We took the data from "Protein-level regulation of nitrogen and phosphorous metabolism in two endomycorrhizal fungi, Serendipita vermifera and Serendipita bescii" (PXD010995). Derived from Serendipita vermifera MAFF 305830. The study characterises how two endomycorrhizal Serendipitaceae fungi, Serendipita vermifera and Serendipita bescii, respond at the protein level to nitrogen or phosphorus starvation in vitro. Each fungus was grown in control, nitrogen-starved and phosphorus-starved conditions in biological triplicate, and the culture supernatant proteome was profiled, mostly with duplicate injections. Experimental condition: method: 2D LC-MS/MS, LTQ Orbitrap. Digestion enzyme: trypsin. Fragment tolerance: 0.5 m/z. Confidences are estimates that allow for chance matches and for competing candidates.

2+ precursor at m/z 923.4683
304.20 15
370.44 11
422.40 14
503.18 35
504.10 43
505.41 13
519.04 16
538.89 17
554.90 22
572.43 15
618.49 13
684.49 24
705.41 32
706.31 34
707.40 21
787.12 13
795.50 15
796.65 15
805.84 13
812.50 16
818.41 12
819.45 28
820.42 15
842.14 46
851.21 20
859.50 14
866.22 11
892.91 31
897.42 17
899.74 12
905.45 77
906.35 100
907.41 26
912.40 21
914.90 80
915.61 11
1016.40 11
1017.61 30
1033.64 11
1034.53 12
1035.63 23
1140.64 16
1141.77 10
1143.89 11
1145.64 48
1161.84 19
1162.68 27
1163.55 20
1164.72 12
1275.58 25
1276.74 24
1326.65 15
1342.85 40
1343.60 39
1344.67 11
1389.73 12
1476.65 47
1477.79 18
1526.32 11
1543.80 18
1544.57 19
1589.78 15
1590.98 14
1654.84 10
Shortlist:
  KQISNLQQ[Deamidated]SISDAEQR (moderate, 75%)
  KQISNLQQSISDAEQ[Deamidated]R (very low, 10%)
These differ only in where the modification sits.
Peak identities, assuming the first:
304.20 15 ?
370.44 11 b3
422.40 14 ?
503.18 35 y4
504.10 43 ?
505.41 13 ?
519.04 16 ?
538.89 17 ?
554.90 22 ?
572.43 15 ?
618.49 13 y5
684.49 24 b6
705.41 32 y6
706.31 34 ?
707.40 21 ?
787.12 13 ?
795.50 15 b7-17 or y14(2+)
796.65 15 ?
805.84 13 ?
812.50 16 b7
818.41 12 y7
819.45 28 ?
820.42 15 ?
842.14 46 ?
851.21 20 ?
859.50 14 y15(2+)
866.22 11 ?
892.91 31 ?
897.42 17 ?
899.74 12 ?
905.45 77 y8
906.35 100 ?
907.41 26 ?
912.40 21 ?
914.90 80 ?
915.61 11 ?
1016.40 11 y9-18
1017.61 30 ?
1033.64 11 ?
1034.53 12 y9
1035.63 23 ?
1140.64 16 ?
1141.77 10 ?
1143.89 11 ?
1145.64 48 ?
1161.84 19 ?
1162.68 27 y10
1163.55 20 y10 13C
1164.72 12 ?
1275.58 25 y11
1276.74 24 y11 13C
1326.65 15 b12-17
1342.85 40 ?
1343.60 39 ?
1344.67 11 ?
1389.73 12 y12
1476.65 47 y13
1477.79 18 y13 13C
1526.32 11 ?
1543.80 18 b14
1544.57 19 ?
1589.78 15 y14
1590.98 14 ?
1654.84 10 b15-17